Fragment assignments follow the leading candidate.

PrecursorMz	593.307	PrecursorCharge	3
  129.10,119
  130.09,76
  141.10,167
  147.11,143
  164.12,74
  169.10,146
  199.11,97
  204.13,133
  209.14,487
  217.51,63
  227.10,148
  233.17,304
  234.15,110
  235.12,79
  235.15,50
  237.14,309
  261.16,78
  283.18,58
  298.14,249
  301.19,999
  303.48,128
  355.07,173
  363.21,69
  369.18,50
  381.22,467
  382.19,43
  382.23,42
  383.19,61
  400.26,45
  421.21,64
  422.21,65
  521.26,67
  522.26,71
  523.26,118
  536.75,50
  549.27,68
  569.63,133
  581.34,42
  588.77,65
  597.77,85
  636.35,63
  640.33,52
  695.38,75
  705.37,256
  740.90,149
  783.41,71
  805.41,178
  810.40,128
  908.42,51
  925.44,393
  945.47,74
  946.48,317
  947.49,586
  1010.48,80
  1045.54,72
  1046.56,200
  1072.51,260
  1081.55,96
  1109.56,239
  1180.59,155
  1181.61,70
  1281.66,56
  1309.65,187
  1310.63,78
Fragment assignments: [(147.11, "y_1+ +K"), (204.13, "y_2+ +G"), (301.19, "y_3+ +P"), (400.26, "y_4+ +V"), (705.37, "y_14++"), (740.90, "y_15++ +A"), (805.41, "y_16++ +E"), (569.63, "y_17+++ +P"), (169.10, "b_2+ +AP"), (298.14, "b_3+ +E"), (369.18, "b_4+ +A"), (129.10, "y_1-H2O+"), (130.09, "y_1-NH3+"), (283.18, "y_3-H2O+"), (523.26, "b_11-H2O++"), (141.10, "a_2+")]
Leading candidate: APEAPSREPGADSIVPGK
Confidence: 90%
Runners-up: none
Mods: none; Theoretical neutral mass: 1776.9006 Da; From protein: Charged multivesicular body protein 5 (Vps60, Q9VVI9); Organism: Drosophila melanogaster; Precursor neutral mass: 1776.899 Da; Order not shown by the fragments: P5-I14

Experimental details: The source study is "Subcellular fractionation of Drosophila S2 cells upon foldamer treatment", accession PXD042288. Sample organism: Drosophila melanogaster. The study examines how synthetic foldamers that mimic double-stranded DNA affect the chromatin-bound proteome, with a focus on interference with the origin recognition complex. Drosophila cells were grown with 10 µM foldamer or without foldamer for 48 h, then separated into subcellular fractions for proteomic comparison. Sample details: material: cultured cells; medium: Schneider's Drosophila medium; time: 48 h. For digestion, trypsin was used. The peptide ions were fragmented by HCD; the mass spectrometer was Q Exactive HF.